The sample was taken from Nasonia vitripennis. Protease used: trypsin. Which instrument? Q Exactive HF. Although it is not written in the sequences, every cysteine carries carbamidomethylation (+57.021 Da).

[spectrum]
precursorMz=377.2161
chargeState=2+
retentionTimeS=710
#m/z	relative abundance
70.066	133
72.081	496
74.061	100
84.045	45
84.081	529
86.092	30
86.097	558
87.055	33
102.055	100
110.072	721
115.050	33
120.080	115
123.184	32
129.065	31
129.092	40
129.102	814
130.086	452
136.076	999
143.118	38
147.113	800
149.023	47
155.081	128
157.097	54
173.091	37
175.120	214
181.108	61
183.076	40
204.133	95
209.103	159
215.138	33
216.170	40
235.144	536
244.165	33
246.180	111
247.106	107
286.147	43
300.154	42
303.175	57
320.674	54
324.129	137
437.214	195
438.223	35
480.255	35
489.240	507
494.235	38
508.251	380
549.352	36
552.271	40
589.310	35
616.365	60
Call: HADLAVK (0.99)
Chemical formula: C33H56N10O10; Precursor error: -0.6 ppm; Bonds covered: 6 of 6; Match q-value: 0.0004; Source protein: Aminopeptidase N (A0A7M7QJD4); Residues: 1198-1204; Species: Nasonia vitripennis; Measured neutral mass: 752.418 Da; Order not fixed by the main ion series: none
Marked peaks:
y(1) 147.113
y(2) 246.180
y(6) 616.365
b(2) 209.103
b(3) 324.129
b(4) 437.214
b(5) 508.251
y(1)-H2O 129.102
y(1)-NH3 130.086
b(6)-H2O 589.310
a(2) 181.108
a(5) 480.255
internal-ADL 300.154
immonium V 72.081
immonium K-NH3 84.081
immonium L/I 86.097
immonium H 110.072